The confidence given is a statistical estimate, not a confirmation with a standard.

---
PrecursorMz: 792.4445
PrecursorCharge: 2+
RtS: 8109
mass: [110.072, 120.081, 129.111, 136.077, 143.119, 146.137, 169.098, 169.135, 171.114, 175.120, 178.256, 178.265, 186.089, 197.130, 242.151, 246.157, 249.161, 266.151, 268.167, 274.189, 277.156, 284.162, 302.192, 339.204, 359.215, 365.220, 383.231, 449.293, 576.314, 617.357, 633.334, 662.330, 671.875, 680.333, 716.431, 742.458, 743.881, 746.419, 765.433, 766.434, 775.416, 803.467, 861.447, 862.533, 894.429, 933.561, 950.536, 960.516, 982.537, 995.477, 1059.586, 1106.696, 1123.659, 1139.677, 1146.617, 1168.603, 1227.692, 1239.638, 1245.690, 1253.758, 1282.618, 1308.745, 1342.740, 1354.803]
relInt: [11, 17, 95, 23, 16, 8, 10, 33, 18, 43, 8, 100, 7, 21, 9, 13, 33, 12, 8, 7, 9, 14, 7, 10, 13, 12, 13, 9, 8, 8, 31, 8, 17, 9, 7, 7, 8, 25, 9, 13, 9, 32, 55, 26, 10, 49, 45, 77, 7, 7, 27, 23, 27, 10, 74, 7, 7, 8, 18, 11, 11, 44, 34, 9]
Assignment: GIAPVSVVDIGSNSIR
Confidence: 99%
Modifications: none | Chemical formula: C68H118N20O23 | Share of listed intensity explained: 37% | Cleavages seen: 11 of 15 | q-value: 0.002 | Organism: Rhizobium etli | Cleavage: one end was not made by the enzyme | Order not fixed by the main ion series: G1-I2, S12-I15
Interpreted peaks: a2 = 143.119; b2 = 171.114; y1 = 175.120; b3 = 242.151; internal PVS-18 = 266.151; internal APV = 268.167; internal PVS = 284.162; b4 = 339.204; internal PVSV = 383.231; y5 = 576.314; y6 = 633.334; y13^2 = 671.875; y7 = 746.419; y8 = 861.447; y9 = 960.516; y10 = 1059.586; y11 = 1146.617; y12 = 1245.690; y13 = 1342.740

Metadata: Species of origin: Rhizobium etli CFN 42. Sample details: strain: CFN42; material: bacteroids from root nodules; setting: symbiosis with Phaseolus vulgaris; time: 18 days post-inoculation. The protein sample was treated with trypsin for digestion. Instrument: LTQ, HCD.